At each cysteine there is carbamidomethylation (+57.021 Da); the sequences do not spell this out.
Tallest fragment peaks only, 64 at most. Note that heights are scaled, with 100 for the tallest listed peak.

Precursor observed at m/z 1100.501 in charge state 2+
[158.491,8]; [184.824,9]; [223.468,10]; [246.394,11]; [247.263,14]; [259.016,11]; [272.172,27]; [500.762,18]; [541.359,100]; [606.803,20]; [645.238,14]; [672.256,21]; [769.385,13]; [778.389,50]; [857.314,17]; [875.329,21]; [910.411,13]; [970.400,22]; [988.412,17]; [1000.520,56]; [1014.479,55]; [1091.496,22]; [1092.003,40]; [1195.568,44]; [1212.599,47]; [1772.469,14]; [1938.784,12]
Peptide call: GDVEEDETIPDSEQDIRPR
Reliability: 90%
Mods: none | Matched intensity: 80% | Bonds covered: 7 of 18 | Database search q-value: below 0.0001 | Order taken from the database: G1-D2, V3-D6, E7-T8, P10-D11, S12-D15, I16-R17, P18-R19
Assigned peaks: 272.172 is y2+, 541.359 is y4+, 606.803 is y10++, 645.238 is b6+, 769.385 is y13-H2O++, 778.389 is y13++, 857.314 is b8-H2O+, 875.329 is b8+, 970.400 is b9-H2O+, 988.412 is b9+, 1000.520 is y8+, 1014.479 is y17++, 1091.496 is parent-H2O++, 1092.003 is parent-NH3++, 1195.568 is y10-NH3+, 1212.599 is y10+

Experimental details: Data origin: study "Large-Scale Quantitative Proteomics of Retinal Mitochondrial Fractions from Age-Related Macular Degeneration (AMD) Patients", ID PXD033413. Sample source (organism): Homo sapiens. The proteins underwent trypsin digestion. Which instrument? Orbitrap Fusion Lumos.